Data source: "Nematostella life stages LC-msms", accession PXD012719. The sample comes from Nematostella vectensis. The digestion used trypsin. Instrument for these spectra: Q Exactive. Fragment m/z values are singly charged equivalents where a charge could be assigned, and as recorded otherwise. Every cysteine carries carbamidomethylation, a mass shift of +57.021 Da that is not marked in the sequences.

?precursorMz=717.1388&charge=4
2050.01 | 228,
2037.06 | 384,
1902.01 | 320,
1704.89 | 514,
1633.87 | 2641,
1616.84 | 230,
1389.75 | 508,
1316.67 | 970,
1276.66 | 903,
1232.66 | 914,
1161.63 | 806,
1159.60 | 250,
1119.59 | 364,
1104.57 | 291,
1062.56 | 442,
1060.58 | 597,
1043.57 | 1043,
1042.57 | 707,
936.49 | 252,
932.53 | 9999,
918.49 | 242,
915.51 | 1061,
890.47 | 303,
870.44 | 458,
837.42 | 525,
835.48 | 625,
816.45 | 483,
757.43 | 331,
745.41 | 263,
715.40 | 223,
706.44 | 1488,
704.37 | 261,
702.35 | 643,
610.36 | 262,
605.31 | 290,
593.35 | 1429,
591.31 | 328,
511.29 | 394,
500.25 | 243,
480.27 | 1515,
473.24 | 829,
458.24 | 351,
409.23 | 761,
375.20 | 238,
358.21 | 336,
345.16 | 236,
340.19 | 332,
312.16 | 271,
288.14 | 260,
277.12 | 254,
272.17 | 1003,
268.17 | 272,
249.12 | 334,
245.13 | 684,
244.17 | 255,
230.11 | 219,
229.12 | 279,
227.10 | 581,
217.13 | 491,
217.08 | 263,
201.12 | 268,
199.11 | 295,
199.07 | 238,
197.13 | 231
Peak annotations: int PV (197.13), int DT-H2O (199.07), int PE-CO (199.11), int ID-CO (201.12), int DT (217.08), int PF-CO (217.13), int PE (227.10), int ID (229.12), int TQ (230.11), int PF (245.13), int TF (249.12), int PVA (268.17), y2 (272.17), int PEL (340.19), int PFI (358.21), b4 (375.20), y3 (409.23), b5-H2O (458.24), int PFID (473.24), y4 (480.27), y5 (593.35), b6-H2O (605.31), int PFIDTQ (702.35), b7-H2O (704.37), y6 (706.44), y7 (835.48), b8 (837.42), y8-NH3 (915.51), y8 (932.53), y9-H2O (1042.57), y9-NH3 (1043.57), b10 (1062.56), b11 (1161.63), b12 (1232.66), y11 (1276.66), y12 (1389.75), y14-NH3 (1616.84), y14 (1633.87), b16 (1704.89)
Call: LGFGTFVDKPVAPFIDTQPELLAHPR
Certainty: firm
Modifications: none | Chemical formula: C135H205N33O36 | Monoisotopic mass: 2864.5225 Da | Precursor mass error: +1.3 ppm | Bonds covered: 15 of 25 | Source protein: Integrin beta (NEMVEDRAFT_v1g123281, A7SM23) | Position in protein: 135-160 | Taxon: Nematostella vectensis